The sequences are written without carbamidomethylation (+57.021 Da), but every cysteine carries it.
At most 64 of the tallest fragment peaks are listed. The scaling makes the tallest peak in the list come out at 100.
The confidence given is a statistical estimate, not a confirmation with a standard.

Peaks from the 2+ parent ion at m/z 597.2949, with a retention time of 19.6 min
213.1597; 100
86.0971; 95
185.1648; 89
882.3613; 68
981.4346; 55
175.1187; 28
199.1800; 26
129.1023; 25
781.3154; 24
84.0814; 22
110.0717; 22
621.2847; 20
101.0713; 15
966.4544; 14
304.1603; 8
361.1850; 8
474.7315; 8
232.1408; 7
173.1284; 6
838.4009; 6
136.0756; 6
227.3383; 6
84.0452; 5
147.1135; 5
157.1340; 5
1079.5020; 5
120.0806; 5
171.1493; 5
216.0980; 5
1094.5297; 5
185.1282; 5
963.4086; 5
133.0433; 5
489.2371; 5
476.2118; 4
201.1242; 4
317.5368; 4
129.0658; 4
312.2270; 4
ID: VLVTCSTEER
Conf.: 99%
Alternatives: nothing close
Elemental formula: C48H84N14O19S
Precursor mass error: -0.5 ppm
Matched intensity: 69%
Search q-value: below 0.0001
Protein: Ribonuclease PH (rph, Q1DAT4)
Protein's organism: Myxococcus xanthus
Measured neutral mass: 1192.575 Da
Order not fixed by the main ion series: V1-L2, S6-E8
Explained peaks: 84.0452 is immonium E-H2O; 86.0971 is immonium L/I; 133.0433 is immonium C(cam); 173.1284 is VT-CO internal; 175.1187 is y1; 185.1648 is a2; 201.1242 is VT internal; 213.1597 is b2; 304.1603 is y2; 312.2270 is b3; 621.2847 is y5; 781.3154 is y6; 882.3613 is y7; 981.4346 is y8

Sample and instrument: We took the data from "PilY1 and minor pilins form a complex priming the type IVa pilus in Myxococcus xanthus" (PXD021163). This sample is of Myxococcus xanthus DK 1622 origin. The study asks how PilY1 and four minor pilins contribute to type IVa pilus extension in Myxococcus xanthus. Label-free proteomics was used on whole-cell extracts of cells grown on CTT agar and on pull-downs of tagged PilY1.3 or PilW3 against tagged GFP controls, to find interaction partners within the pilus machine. Conditions of this sample: strain: DK1622 derivative. Proteins were cut into peptides with trypsin. Spectra from Q Exactive.